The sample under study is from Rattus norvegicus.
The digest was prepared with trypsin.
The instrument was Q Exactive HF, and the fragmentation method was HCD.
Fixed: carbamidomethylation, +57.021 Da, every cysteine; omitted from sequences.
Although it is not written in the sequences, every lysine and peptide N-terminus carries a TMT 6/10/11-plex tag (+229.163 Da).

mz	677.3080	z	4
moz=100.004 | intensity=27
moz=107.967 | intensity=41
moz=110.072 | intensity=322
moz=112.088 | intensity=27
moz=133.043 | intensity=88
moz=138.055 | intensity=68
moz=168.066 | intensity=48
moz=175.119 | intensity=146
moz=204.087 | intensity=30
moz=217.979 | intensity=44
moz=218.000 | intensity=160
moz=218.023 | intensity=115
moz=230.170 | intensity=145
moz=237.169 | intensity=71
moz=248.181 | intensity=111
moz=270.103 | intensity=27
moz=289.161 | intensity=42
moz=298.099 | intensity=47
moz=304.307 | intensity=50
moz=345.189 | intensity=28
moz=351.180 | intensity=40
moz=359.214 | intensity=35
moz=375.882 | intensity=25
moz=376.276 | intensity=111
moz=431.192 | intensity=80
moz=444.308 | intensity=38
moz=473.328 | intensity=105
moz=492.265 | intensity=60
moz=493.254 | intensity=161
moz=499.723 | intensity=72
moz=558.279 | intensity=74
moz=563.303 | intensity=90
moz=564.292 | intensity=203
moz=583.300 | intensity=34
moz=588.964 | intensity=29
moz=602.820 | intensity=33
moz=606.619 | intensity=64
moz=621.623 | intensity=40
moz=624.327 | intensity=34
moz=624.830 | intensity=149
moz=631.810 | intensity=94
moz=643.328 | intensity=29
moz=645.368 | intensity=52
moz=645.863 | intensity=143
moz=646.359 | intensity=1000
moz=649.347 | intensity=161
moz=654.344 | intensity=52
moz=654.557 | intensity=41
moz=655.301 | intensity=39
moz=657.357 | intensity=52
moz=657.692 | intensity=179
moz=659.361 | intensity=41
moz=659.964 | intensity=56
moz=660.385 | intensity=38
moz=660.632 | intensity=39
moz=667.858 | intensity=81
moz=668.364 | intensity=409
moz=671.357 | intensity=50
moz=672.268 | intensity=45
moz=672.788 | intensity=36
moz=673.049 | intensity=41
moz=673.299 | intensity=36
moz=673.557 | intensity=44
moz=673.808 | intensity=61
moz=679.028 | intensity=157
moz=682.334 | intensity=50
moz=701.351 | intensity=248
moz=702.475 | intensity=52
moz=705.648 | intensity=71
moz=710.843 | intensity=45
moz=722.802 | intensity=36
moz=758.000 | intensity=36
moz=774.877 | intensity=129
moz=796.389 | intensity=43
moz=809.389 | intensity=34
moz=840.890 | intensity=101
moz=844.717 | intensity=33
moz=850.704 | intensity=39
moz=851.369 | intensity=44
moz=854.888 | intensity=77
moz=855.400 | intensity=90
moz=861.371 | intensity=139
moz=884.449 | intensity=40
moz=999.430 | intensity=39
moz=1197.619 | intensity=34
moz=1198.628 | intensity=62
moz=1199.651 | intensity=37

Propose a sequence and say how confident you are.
{"ARGPTCNEFTGQCHCHAGFGGR": "confident"}

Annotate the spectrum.
110.07 (H immonium), 701.35 (y7), 564.29 (y6), 493.25 (y5), 175.12 (y1), 230.17 (intact tag), 861.37 (y8), 774.88 (b12^2), 631.81 (b9^2), 133.04 (C(cam) immonium), 431.19 (y8^2), 854.89 (b13^2), 558.28 (b8^2), 499.72 (y9^2), 682.33 (b10^2), 710.84 (b11^2), 672.27 (y12^2), 289.16 (y3), 673.05 (precursor-NH3^4), 351.18 (y7^2), 722.80 (y13^2), 673.30 (precursor-NH3^4 13C), 844.72 (b21^3), 112.09 (R-NH3 immonium)

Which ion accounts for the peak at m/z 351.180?
It is y7^2 at m/z 351.180: the last 7 residues (HAGFGGR), charge 2+.

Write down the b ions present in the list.
b8, b9, b10, b11, b12, b13 and b21.